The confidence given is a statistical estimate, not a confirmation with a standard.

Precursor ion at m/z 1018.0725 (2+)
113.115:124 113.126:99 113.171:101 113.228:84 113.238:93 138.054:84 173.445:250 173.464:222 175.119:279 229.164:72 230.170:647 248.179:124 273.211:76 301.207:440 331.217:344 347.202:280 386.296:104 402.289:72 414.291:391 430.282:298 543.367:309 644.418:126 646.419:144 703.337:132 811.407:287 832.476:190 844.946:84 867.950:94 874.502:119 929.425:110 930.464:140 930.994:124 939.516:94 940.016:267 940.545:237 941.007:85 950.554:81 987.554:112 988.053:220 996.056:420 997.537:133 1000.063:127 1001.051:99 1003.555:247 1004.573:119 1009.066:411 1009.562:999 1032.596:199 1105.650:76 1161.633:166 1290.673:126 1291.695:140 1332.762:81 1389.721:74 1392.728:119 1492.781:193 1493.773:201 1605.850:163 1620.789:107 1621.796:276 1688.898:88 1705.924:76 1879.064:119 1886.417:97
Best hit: (+229.16)-TVLTTEESIGENK(+229.16)R
ID confidence: high
Alternatives: nothing close
PTMs: a TMT 6/10/11-plex tag on the N-terminus and a TMT 6/10/11-plex tag on K13
Chemical formula: C81[13C]8H153N21[15N]2O30
Monoisotopic mass: 2034.1363 Da
Fragment annotation: 175.119 -> y1, 230.170 -> intact tag, 331.217 -> b1, 402.289 -> a2, 430.282 -> b2, 543.367 -> b3, 644.418 -> b4, 646.419 -> y3, 832.476 -> y5, 874.502 -> b6, 1003.555 -> b7, 1009.066 -> precursor-H2O²⁺, 1009.562 -> precursor-NH3²⁺, 1032.596 -> y7, 1161.633 -> y8, 1290.673 -> y9, 1389.721 -> b11, 1492.781 -> y11, 1493.773 -> y11+i, 1605.850 -> y12

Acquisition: Sample organism: Arabidopsis thaliana. Recorded for this sample: material: seedling. Cleavage enzyme: trypsin. Recorded with HCD fragmentation (instrument: Q Exactive).